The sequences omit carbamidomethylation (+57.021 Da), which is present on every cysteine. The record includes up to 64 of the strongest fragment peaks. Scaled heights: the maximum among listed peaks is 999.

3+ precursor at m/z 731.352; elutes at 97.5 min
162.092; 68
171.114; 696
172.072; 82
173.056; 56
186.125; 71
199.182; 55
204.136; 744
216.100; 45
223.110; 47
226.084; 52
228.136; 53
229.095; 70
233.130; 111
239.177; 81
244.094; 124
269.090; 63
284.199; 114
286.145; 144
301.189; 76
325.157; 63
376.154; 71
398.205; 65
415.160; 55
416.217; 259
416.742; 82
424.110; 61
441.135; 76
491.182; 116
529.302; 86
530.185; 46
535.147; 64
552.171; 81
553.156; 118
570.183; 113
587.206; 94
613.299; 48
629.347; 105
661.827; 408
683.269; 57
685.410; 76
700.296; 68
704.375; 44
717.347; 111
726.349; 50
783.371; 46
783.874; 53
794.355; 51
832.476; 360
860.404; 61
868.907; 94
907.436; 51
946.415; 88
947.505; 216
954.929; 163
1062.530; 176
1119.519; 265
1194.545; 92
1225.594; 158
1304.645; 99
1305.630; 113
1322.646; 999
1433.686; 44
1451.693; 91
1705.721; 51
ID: GLLGDGNNEPYDDFRLPN[Deamidated]GK
Certainty: confident
Molecular formula: C95H142N26O34
Explained intensity: 74%
Bond coverage: 14 of 19
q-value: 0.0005
Order not shown by the fragments: G1-L2, G4-D5, G6-N7, P17-N18, G19-K20
Interpreted peaks: b2 171.114, int GN 172.072, int GD 173.056, y2-H2O 186.125, y2 204.136, int NE-CO 216.100, int NE-H2O 226.084, int NN 229.095, int NE 244.094, b3 284.199, int PYD 376.154, y4-H2O 398.205, int GNNE 415.160, y4 416.217, y7++ 416.742, int PYDD 491.182, y5 529.302, y10++ 613.299, y11++ 661.827, y6 685.410, y12-H2O++ 717.347, y12++ 726.349, y13++ 783.371, y13++ isotope 783.874, int PYDDFR 794.355, y7 832.476, y15++ 868.907, y17-NH3++ 946.415, y8 947.505, y17++ 954.929, y9 1062.530, y10 1225.594, y11-H2O 1304.645, y11-NH3 1305.630, y11 1322.646, y12-H2O 1433.686, y12 1451.693

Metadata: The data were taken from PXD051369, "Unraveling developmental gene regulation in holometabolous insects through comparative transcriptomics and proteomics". The sample comes from Bombyx mori. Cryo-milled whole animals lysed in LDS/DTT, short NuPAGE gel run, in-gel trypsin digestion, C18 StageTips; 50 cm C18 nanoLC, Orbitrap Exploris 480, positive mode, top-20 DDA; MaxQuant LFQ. Experimental condition: material: whole animal; time: egg, freshly laid (white); stage: egg. Protein cleavage by trypsin. The instrument was Orbitrap Exploris 480, and the fragmentation method was HCD.